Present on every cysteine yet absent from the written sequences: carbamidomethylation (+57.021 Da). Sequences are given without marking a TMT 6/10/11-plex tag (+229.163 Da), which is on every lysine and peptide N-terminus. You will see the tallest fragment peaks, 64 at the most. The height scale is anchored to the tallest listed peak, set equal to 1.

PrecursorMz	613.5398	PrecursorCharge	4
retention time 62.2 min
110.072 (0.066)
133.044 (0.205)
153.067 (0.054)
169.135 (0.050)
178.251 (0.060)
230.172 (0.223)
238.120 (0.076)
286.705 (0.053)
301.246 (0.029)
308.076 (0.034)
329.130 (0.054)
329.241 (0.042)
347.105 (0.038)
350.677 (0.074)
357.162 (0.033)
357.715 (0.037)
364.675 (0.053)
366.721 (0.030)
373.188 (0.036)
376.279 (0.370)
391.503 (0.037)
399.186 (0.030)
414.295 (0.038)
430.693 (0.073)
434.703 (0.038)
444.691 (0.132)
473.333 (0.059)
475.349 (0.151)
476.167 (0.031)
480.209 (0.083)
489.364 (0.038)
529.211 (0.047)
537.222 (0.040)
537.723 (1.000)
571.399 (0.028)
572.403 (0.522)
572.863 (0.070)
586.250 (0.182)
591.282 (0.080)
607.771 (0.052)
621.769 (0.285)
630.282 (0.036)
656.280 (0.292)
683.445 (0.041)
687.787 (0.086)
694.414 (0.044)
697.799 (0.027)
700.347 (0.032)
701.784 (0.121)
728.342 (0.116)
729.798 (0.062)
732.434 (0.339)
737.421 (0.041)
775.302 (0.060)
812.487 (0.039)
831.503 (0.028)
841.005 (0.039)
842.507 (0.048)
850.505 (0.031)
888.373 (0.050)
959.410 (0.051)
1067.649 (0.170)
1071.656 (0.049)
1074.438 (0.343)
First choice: SCNHCADPACM(+15.99)AVCPVK (very high, 99%)
Modifications: oxidation on M11
Formula: C93[13C]8H165N27[15N]2O31S5
Monoisotopic mass: 2450.1039 Da
Error: +10.7 ppm
Backbone bonds with an ion: 14 of 16
Protein match: 4Fe-4S ferredoxin iron-sulfur binding domain protein (Dhaf_3360, B8G2M8)
Residues: 100-116
Protein's organism: Desulfitobacterium hafniense
Neutral mass: 2450.130 Da
Cleavage: one end was not made by the enzyme
Peak identities: 110.072: immonium H, 133.044: immonium C(cam), 230.172: cleaved tag, 286.705: y3^2, 308.076: CM(+15.99) internal, 329.130: PAC internal, 347.105: CAD internal, 357.162: VCP internal, 364.675: b4^2, 366.721: y4^2, 376.279: y1, 444.691: b5^2, 475.349: y2, 476.167: PACM(+15.99) internal, 480.209: b6^2, 529.211: b7-NH3^2, 537.723: b7^2, 572.403: y3, 586.250: b8^2, 591.282: b3, 621.769: b9^2, 700.347: a4, 701.784: b10^2, 728.342: b4, 732.434: y4, 775.302: b11^2, 831.503: y5, 888.373: b5, 959.410: b6, 1074.438: b7

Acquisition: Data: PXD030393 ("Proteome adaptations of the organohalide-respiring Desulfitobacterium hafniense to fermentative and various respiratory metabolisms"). The sample material stems from Desulfitobacterium hafniense DCB-2. The enzyme used for digestion was trypsin. MS instrument: Orbitrap Fusion Lumos | fragmentation: HCD.